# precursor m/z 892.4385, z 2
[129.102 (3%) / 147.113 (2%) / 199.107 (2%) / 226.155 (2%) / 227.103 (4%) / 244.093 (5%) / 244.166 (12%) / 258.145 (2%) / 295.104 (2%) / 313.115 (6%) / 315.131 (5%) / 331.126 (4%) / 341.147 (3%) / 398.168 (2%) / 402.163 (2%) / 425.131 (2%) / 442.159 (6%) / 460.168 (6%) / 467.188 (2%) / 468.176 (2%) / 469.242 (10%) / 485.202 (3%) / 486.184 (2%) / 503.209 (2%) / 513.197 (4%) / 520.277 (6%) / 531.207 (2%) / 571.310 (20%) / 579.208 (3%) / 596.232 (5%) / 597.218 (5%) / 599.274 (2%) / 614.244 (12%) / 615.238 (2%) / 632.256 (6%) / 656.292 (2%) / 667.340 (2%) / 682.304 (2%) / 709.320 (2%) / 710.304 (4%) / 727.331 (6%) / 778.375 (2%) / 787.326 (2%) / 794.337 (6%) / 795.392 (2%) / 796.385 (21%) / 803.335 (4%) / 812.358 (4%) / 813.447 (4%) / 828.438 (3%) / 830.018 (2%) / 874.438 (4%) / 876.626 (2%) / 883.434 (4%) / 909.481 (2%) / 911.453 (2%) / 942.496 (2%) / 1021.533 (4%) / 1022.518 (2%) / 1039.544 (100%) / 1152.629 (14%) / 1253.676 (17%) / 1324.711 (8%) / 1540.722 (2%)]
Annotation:
  129.102 y1-18
  147.113 y1
  199.107 internal-PT
  226.155 y2-18
  227.103 internal-PE
  244.093 internal-NE
  244.166 y2
  313.115 b3-18
  315.131 internal-NEA
  331.126 b3
  341.147 internal-PEN
  402.163 internal-SNEA
  442.159 b4-18
  460.168 b4
  469.242 internal-PENK
  503.209 a5
  513.197 b5-18
  520.277 y9^2+
  531.207 b5
  571.310 y5
  614.244 b6-18
  632.256 b6
  667.340 internal-PENKPT
  727.331 b7-18
  813.447 y7
  883.434 p-18^2+
  942.496 y8
  1021.533 y9-18
  1022.518 y9-17
  1039.544 y9
  1152.629 y10
  1253.676 y11
  1324.711 y12
  1540.722 b14
Rank 1: ESNEATIPENKPTEPK
P(correct): 0.99
Runners-up: none in contention
Modified residues: none
Chemical formula: C75H122N20O30
Precursor mass error: -0.6 ppm
Measured neutral mass: 1782.862 Da
Residues whose order the peaks leave open: E1-N3, N10-K11, P12-E14

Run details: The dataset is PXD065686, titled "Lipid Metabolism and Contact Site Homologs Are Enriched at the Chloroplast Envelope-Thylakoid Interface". organism=Lathyrus oleraceus. Conditions of this sample: material: chloroplast membrane fraction; extract: sucrose gradient membrane fraction, in-gel tryptic digest. Proteolytic enzyme: trypsin. MS/MS acquired on Orbitrap Eclipse.